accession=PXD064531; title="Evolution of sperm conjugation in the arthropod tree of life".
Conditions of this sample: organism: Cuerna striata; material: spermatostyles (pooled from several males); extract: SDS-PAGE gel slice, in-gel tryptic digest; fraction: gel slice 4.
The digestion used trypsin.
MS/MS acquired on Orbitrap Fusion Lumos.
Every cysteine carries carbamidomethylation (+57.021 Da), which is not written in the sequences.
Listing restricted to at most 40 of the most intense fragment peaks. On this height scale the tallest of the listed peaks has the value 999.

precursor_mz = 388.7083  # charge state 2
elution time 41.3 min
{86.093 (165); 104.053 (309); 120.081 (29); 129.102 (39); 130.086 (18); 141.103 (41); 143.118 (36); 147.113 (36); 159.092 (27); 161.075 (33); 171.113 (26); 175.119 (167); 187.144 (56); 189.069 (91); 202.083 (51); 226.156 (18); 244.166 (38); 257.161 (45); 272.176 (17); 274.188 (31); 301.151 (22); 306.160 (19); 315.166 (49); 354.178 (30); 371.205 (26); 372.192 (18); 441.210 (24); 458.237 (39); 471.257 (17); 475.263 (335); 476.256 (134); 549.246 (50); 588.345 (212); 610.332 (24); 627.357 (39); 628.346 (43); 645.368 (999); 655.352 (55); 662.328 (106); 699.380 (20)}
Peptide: MGLSNVR - 95%
Calculated mass: 775.4011 Da
Explained intensity: 72%
Bonds covered: 5 of 6
Protein: Uncharacterized protein (g.23314, A0A1B6GYN9)
Explained peaks:
645.368: y6
475.263: y4
104.053: immonium M
588.345: y5
175.119: y1
189.069: b2
202.083: internal-SN
315.166: internal-LSN
257.161: y2-NH3
628.346: y6-NH3
458.237: y4-NH3
627.357: y6-H2O
143.118: internal-GL-CO
161.075: a2
274.188: y2
371.205: y3-NH3
171.113: internal-GL
301.151: internal-SNV